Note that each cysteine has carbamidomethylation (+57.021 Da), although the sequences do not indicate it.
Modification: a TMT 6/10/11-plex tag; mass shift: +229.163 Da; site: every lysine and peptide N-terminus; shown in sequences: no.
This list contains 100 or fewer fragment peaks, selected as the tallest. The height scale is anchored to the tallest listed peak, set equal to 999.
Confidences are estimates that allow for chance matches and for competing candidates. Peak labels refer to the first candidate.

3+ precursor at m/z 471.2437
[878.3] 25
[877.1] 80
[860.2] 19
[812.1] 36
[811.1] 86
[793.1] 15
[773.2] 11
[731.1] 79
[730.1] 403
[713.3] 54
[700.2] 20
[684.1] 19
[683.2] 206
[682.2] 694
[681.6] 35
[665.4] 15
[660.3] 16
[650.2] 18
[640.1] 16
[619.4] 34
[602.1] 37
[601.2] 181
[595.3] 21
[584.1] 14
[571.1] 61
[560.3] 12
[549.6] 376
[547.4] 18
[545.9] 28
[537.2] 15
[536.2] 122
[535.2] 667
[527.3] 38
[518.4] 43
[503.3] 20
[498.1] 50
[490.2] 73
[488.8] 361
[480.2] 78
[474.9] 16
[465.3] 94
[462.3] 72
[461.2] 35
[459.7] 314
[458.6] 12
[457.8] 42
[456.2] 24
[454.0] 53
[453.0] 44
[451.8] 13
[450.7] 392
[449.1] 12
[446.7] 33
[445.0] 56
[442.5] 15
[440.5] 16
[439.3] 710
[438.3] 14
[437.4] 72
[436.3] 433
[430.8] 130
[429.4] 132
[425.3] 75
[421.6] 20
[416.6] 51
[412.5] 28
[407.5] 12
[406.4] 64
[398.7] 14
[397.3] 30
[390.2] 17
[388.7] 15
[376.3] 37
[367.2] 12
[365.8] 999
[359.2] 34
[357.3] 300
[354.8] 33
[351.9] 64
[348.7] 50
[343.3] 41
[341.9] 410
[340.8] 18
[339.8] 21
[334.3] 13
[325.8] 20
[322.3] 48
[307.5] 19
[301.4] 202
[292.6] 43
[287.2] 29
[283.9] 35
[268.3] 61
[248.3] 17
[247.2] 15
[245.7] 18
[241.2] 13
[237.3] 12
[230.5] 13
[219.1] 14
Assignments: 301.4 = b3++; 341.9 = y5++; 365.8 = b4++; 436.3 = y3; 437.4 = y3 isotope; 439.3 = b5++; 465.3 = precursor-H2O+++; 488.8 = b6++; 535.2 = y4; 536.2 = y4 isotope; 601.2 = b3; 602.1 = b3 isotope; 682.2 = y5; 683.2 = y5 isotope; 730.1 = b4; 731.1 = b4 isotope; 811.1 = y6; 812.1 = y6 isotope; 877.1 = b5; 878.3 = b5 isotope
Candidate peptides:
1) ENQEFVNFR - secure, 99%
Mods: only the fixed ones; Formula: C60[13C]4H95N16[15N]O19; Theoretical neutral mass: 1410.7095 Da; Share of listed intensity explained: 61%; Bonds covered: 4 of 8; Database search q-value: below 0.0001; Species: Mus musculus; Order not shown by the fragments: E1-Q3, N7-R9

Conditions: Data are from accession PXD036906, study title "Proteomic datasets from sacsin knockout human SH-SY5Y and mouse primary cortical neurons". In terms of species, the sample is from Mus musculus. The digest was prepared with trypsin. The fragmentation method was CID. MS2 resolution: low (0.5 m/z tolerance).